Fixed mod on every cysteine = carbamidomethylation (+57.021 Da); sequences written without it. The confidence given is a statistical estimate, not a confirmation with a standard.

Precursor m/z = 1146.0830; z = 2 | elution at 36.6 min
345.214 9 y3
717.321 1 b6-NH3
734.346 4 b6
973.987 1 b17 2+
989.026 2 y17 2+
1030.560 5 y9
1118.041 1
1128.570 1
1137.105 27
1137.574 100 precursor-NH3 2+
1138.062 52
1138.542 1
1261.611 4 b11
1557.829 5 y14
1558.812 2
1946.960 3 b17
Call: QADKYQPETSIPCTTLIPTK
Confidence in the match: toss-up
Precursor neutral mass: 2290.151 Da

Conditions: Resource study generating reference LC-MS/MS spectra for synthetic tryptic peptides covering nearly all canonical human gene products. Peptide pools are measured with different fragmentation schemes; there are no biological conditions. The fragmentation method was HCD. Source: synthetic peptides.